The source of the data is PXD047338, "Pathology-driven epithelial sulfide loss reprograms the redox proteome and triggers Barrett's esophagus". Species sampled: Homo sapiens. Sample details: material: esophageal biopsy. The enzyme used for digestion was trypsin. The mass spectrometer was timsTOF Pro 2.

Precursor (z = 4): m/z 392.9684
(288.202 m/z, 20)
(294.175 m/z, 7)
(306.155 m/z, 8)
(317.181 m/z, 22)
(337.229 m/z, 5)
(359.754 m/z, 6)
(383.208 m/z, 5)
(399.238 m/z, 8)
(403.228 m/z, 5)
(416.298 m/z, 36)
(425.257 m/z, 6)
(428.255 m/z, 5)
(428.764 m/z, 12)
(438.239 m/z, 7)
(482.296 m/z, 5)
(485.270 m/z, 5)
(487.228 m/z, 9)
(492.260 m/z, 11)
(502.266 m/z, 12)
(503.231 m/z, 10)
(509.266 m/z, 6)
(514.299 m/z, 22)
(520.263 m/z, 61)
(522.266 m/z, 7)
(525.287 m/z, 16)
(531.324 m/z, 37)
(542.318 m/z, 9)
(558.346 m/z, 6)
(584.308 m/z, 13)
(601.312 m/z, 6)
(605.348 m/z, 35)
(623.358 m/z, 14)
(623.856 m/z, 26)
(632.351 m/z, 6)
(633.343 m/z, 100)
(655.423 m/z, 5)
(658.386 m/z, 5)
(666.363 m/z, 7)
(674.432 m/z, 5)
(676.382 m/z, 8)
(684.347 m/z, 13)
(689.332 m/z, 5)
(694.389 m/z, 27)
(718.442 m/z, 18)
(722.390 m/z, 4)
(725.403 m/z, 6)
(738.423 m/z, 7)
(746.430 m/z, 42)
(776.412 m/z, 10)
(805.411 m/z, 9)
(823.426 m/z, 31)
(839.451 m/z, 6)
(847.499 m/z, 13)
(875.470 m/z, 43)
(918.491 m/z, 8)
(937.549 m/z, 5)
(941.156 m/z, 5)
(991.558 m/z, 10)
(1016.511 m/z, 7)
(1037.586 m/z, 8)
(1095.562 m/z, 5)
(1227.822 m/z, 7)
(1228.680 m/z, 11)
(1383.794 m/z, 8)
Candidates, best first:
1) HRPELIEYDKLR: 99%
Modified residues: none
Molecular formula: C70H113N21O20
Error: -1.6 ppm
Cleavages seen: 7 of 11
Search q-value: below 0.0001
Organism: Homo sapiens
Labelled peaks: 288.202 y(2) | 317.181 b(5)(2+) | 416.298 y(3) | 438.239 b(7)(2+) | 503.231 b(4)-NH3 | 514.299 y(4)-NH3 | 520.263 b(4) | 531.324 y(4) | 605.348 a(5) | 633.343 b(5) | 676.382 y(5)-H2O | 694.389 y(5) | 746.430 b(6) | 805.411 y(6)-H2O | 823.426 y(6) | 875.470 b(7) | 918.491 y(7)-H2O